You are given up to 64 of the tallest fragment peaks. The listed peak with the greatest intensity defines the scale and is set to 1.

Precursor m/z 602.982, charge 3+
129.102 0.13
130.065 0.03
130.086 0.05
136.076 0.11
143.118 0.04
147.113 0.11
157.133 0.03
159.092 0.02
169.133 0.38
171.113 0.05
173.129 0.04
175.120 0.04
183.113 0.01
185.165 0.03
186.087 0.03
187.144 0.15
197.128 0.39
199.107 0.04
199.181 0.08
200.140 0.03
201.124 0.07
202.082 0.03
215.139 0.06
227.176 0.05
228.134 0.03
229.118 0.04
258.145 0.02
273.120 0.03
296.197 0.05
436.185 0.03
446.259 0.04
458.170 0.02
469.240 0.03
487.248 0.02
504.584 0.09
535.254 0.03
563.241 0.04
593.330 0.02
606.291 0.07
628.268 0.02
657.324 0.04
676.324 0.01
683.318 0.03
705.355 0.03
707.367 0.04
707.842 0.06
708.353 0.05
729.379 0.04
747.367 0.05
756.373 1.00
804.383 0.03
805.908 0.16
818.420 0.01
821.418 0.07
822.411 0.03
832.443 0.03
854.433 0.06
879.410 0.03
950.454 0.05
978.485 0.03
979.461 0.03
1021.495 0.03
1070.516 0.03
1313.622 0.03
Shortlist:
* VPVPTGSVTELVAVC[Carbamidomethyl]EK + a sodium ion in place of a proton (+21.982 Da) (site open) (fairly confident, 90%)
Measured neutral mass: 1805.924 Da
Fragment ions:
129.102 0.13 = y1-H2O
130.065 0.03 = n/a
130.086 0.05 = y1-NH3
136.076 0.11 = n/a
143.118 0.04 = int(VA-CO)
147.113 0.11 = y1
157.133 0.03 = n/a
159.092 0.02 = n/a
169.133 0.38 = a2
171.113 0.05 = int(VA)
173.129 0.04 = int(VT-CO)
175.120 0.04 = n/a
183.113 0.01 = int(VT-H2O)
185.165 0.03 = n/a
186.087 0.03 = n/a
187.144 0.15 = n/a
197.128 0.39 = b2
199.107 0.04 = int(PT)
199.181 0.08 = n/a
200.140 0.03 = n/a
201.124 0.07 = int(VT)
202.082 0.03 = n/a
215.139 0.06 = n/a
227.176 0.05 = n/a
228.134 0.03 = n/a
229.118 0.04 = n/a
258.145 0.02 = y2-H2O
273.120 0.03 = n/a
296.197 0.05 = b3
436.185 0.03 = y3
446.259 0.04 = n/a
458.170 0.02 = n/a
469.240 0.03 = n/a
487.248 0.02 = n/a
504.584 0.09 = y14^3+
535.254 0.03 = y4
563.241 0.04 = n/a
593.330 0.02 = n/a
606.291 0.07 = y5
628.268 0.02 = n/a
657.324 0.04 = y12^2+
676.324 0.01 = n/a
683.318 0.03 = n/a
705.355 0.03 = y6
707.367 0.04 = n/a
707.842 0.06 = y13^2+
708.353 0.05 = n/a
729.379 0.04 = n/a
747.367 0.05 = y14-H2O^2+
756.373 1.00 = y14^2+
804.383 0.03 = n/a
805.908 0.16 = y15^2+
818.420 0.01 = n/a
821.418 0.07 = n/a
822.411 0.03 = n/a
832.443 0.03 = n/a
854.433 0.06 = y16^2+
879.410 0.03 = n/a
950.454 0.05 = n/a
978.485 0.03 = n/a
979.461 0.03 = n/a
1021.495 0.03 = n/a
1070.516 0.03 = y9
1313.622 0.03 = n/a

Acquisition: The proteins had been digested by trypsin.